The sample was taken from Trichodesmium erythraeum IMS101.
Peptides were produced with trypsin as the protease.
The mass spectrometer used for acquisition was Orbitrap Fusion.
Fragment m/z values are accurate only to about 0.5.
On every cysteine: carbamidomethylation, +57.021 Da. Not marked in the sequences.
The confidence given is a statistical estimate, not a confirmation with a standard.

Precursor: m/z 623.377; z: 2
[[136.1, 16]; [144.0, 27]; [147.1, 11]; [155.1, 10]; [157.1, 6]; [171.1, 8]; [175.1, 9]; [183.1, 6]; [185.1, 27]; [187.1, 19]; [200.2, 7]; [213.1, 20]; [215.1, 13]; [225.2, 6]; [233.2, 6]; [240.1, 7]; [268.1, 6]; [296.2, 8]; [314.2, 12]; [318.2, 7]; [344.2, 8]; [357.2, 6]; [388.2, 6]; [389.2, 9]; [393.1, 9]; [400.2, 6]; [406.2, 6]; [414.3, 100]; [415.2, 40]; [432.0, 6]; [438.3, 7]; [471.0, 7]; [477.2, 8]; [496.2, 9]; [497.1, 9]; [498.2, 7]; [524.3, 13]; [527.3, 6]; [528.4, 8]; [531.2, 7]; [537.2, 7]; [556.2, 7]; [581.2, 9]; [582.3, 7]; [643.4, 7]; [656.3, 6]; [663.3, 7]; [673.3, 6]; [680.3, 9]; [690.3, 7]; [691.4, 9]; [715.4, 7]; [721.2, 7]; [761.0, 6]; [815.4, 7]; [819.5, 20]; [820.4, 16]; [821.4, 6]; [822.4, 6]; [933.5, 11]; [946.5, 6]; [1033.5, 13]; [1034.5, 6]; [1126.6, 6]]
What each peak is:
147.1 y1 +K
414.3 y4 +PGI
527.3 y5 +I
690.3 y6 +Y
819.5 y7 +E
1033.5 y9 +TL
213.1 b2 +VL
314.2 b3 +T
556.2 b5 +LE
673.3 y6-NH3
296.2 b3-H2O
185.1 a2
136.1 imm(Y)
1034.5 y9 isotope
Match: VLTLEYIPGIK [90%]; VITLEYLPGIK [10%]
Leucine and isoleucine cannot be told apart here.
Chemical formula: C60H100N12O16; Theoretical neutral mass: 1244.7380 Da; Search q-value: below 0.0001; Order not fixed by the main ion series: V1-L2, P8-I10